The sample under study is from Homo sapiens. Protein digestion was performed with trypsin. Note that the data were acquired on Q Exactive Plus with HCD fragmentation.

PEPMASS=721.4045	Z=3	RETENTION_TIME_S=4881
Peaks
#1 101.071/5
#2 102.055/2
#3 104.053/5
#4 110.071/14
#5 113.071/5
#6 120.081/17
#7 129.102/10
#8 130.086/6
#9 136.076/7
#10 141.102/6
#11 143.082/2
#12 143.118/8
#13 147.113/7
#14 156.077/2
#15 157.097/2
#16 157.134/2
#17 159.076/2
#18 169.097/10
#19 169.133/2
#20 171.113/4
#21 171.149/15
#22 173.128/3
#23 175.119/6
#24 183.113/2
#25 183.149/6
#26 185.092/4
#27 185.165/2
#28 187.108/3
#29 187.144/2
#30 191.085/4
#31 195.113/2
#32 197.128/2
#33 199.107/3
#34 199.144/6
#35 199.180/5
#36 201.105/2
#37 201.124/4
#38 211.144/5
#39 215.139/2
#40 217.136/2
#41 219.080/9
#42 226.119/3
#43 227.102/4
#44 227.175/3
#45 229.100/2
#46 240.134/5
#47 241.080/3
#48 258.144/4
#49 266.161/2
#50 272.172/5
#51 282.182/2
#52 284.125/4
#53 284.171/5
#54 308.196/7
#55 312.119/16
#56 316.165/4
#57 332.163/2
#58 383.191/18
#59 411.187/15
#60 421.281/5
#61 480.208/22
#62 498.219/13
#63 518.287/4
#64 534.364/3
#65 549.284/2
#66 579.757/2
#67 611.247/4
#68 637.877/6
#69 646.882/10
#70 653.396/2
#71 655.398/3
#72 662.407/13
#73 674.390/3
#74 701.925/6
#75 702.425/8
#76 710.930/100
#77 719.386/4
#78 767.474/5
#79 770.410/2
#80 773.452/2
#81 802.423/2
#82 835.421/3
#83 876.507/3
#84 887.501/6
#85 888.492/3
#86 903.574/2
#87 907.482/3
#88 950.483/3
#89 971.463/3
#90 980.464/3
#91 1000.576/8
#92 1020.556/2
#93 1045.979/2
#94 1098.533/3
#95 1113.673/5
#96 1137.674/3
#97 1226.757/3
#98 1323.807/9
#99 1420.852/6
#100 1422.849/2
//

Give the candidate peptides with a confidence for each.
(pyro)-QEAVSMIPPLLLNVRPHHK (99%)

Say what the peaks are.
imm Q (101.071), imm E (102.055), imm M (104.053), imm H (110.071), y1-H2O (129.102), y1-NH3 (130.086), int(AV-CO) (143.118), y1 (147.113), int(VS-H2O) (169.097), int(AV) (171.113), int(IP-CO) (183.149), int(VS) (187.108), int(SM-CO) (191.085), int(PP) (195.113), int(LL-CO) (199.180), int(IP) (211.144), int(SM) (219.080), int(LL) (227.175), int(AVS-H2O) (240.134), b2 (241.080), int(AVS) (258.144), y2-H2O (266.161), a3 (284.125), y2 (284.171), int(IPP) (308.196), b3 (312.119), int(SMI) (332.163), a4 (383.191), b4 (411.187), int(IPPL) (421.281), b5-H2O (480.208), b5 (498.219), y4 (518.287), int(PPLLL) (534.364), b6-H2O (611.247), y11++ (662.407), y5 (674.390), y12-NH3++ (702.425), y12++ (710.930), y13++ (767.474), y6 (773.452), y15++ (876.507), y7 (887.501), y8 (1000.576), y9 (1113.673), y10 (1226.757), y11 (1323.807), y12 (1420.852)

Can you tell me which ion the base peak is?
mz=710.930; ion=y12++; description=the last 12 residues (PPLLLNVRPHHK), charge 2+

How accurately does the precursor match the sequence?
Against the calculated m/z of 721.4016, the error is +4.0 ppm.

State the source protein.
RNA cytosine C(5)-methyltransferase NSUN2 (NSUN2, Q08J23), residues 161 to 179.